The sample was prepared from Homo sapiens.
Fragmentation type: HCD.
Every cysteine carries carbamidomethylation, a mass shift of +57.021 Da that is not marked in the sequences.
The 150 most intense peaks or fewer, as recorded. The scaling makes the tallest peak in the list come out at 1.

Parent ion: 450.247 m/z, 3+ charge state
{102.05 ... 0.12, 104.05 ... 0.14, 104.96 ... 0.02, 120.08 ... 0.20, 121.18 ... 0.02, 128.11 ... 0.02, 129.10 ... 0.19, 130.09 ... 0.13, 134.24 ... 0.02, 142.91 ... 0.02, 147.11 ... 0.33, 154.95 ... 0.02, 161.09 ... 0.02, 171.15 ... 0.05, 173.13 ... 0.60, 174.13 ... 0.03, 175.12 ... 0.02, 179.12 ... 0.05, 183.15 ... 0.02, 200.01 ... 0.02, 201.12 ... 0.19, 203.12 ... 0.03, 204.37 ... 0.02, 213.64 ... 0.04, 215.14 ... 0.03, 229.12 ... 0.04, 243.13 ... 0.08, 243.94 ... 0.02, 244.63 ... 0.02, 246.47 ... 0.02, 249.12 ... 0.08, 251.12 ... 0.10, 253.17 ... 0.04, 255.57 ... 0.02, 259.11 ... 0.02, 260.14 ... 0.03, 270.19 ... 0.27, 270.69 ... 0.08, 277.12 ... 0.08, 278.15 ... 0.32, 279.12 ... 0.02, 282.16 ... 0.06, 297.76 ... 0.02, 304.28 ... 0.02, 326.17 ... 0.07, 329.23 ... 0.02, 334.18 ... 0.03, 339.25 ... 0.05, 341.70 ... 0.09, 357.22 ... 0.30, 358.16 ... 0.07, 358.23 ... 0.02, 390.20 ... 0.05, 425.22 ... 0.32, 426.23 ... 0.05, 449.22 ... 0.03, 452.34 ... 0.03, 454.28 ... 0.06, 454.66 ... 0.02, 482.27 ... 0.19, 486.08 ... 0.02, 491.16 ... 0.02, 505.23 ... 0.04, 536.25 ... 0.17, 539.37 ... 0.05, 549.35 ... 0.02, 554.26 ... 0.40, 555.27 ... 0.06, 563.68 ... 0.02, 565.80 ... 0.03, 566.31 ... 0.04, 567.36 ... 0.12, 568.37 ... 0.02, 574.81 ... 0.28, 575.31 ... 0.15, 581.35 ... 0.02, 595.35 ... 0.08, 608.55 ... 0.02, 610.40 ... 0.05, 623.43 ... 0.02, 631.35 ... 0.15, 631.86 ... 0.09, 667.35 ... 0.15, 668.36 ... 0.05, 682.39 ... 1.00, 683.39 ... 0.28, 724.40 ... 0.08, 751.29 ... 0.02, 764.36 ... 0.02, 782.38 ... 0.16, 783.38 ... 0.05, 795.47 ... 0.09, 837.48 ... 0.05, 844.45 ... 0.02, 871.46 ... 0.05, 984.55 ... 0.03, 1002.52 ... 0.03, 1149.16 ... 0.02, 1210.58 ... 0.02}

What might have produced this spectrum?
SLRPLDIEFMK (good, 90%); alternatively SLRPLDLEFMK (speculative, 10%)

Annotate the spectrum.
  102.05 Imm-E
  104.05 Imm-M
  120.08 Imm-F
  129.10 y1-H2O
  130.09 y1-NH3
  147.11 y1
  173.13 a2
  174.13 a2 M+1
  179.12 b3²⁺
  201.12 b2
  215.14 int(IE-CO)
  229.12 int(LD)
  243.13 int(IE)
  249.12 int(EF-CO)
  251.12 int(FM-CO)
  259.11 int(EF-H2O)
  260.14 y2-H2O
  277.12 int(EF)
  278.15 y2
  279.12 int(FM)
  326.17 int(PLD)
  329.23 a3
  334.18 y5²⁺
  341.70 b6²⁺
  357.22 b3
  358.16 int(DIE)
  358.23 b3 M+1
  390.20 int(IEF)
  425.22 y3
  426.23 y3 M+1
  454.28 b4
  482.27 int(RPLD)
  505.23 int(DIEF)
  536.25 y4-H2O
  539.37 a5
  549.35 b5-H2O
  554.26 y4
  555.27 y4 M+1
  565.80 y9-H2O²⁺
  566.31 y9-H2O²⁺ M+1
  567.36 b5
  568.37 b5 M+1
  574.81 y9²⁺
  575.31 y9²⁺ M+1
  631.35 y10²⁺
  631.86 y10²⁺ M+1
  667.35 y5
  682.39 b6
  683.39 b6 M+1
  764.36 y6-H2O
  782.38 y6
  783.38 y6 M+1
  795.47 b7

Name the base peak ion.
The ion at m/z 682.39 is b6, corresponding to the first 6 residues (SLRPLD), charge 1+.

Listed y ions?
y1, y2, y3, y4, y5, y6, y9 and y10.